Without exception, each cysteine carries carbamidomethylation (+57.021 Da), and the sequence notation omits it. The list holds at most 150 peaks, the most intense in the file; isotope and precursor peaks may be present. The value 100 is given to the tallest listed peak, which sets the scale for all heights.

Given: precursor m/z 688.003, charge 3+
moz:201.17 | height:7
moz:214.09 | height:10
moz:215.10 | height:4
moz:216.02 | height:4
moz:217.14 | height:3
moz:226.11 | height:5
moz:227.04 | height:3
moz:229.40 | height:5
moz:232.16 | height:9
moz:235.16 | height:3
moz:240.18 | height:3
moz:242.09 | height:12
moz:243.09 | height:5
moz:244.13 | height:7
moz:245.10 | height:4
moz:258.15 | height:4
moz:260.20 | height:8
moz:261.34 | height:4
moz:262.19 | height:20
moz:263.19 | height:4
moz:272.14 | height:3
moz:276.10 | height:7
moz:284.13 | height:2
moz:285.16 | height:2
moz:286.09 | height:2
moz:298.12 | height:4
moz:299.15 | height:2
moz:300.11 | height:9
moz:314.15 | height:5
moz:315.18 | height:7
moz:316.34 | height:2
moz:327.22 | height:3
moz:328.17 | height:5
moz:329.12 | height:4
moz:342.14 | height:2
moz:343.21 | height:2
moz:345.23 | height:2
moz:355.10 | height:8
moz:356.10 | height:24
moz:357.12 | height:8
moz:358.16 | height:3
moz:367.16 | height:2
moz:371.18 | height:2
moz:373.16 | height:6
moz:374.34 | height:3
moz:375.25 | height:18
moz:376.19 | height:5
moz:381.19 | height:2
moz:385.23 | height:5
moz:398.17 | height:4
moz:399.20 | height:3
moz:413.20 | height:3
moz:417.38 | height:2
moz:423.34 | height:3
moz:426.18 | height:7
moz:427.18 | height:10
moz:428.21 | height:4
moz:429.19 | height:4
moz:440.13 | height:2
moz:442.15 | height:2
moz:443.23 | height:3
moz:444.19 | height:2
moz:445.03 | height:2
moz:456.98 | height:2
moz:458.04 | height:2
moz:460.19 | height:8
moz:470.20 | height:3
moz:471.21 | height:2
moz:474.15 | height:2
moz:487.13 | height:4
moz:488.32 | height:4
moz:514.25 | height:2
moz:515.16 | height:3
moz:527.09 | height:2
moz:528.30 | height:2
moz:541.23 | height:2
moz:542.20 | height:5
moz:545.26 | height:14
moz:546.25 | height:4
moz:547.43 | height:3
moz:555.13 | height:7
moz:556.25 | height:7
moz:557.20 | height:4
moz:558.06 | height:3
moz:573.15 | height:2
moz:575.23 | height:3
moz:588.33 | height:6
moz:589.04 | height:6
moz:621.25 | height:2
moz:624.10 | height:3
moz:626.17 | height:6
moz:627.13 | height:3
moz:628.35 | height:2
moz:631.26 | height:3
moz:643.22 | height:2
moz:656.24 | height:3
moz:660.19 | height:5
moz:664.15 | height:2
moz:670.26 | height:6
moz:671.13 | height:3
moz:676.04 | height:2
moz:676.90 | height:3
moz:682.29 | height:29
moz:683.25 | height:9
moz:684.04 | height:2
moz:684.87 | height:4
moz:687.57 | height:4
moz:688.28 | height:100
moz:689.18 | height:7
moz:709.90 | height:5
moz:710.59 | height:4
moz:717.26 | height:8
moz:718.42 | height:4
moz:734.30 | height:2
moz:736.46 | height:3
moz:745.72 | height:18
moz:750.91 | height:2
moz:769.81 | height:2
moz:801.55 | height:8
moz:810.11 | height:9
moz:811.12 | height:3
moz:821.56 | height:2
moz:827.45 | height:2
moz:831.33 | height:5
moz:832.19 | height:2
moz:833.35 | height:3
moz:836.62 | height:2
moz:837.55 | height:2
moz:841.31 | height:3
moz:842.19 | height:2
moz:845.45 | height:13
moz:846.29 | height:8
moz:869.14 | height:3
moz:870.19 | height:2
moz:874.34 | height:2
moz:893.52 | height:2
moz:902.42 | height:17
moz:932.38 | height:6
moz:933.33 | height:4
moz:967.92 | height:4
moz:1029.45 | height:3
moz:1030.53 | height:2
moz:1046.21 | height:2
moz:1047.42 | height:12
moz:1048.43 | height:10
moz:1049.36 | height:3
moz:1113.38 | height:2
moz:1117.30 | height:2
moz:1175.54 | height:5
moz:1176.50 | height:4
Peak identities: a2 (232.16), b2-H2O (242.09), b2 (260.20), y2 (262.19), b3-NH3 (356.10), b3-NH3 M+1 (357.12), b3 (373.16), y3 (375.25), y3 M+1 (376.19), b4-NH3 (427.18), y4 (488.32), y5 (545.26), y5 M+1 (546.25), b5 (573.15), y11++ (588.33), y6-NH3 (643.22), y6 (660.19), parent-H2O+++ (682.29), y13++ (709.90), y7 (717.26), y7 M+1 (718.42), y14++ (745.72), y15++ (810.11), y8 (831.33), y8 M+1 (832.19), y16++ (845.45), y17++ (902.42), y9 (932.38), y9 M+1 (933.33), y10 (1047.42), y10 M+1 (1048.43), y11 (1175.54), y11 M+1 (1176.50)
Matches: {"QMLAEAGWKDTNGDGILDK": "99%"}
Explained intensity: 38% | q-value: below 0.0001 | From protein: Oligopeptide-binding protein AppA (appA, P42061) | Neutral mass: 2060.987 Da | Order not fixed by the main ion series: Q1-M2, G7-W8, D18-K19

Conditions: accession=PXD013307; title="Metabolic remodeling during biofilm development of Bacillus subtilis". Species sampled: Bacillus subtilis subsp. subtilis NCIB 3610 = ATCC 6051 = DSM 10. Conditions of this sample: strain: NCIB 3610; material: pellicle biofilm cells; time: 28 h. Protease: trypsin. Fragmentation by HCD. Fragment masses are of low resolution, good to about 0.5 m/z.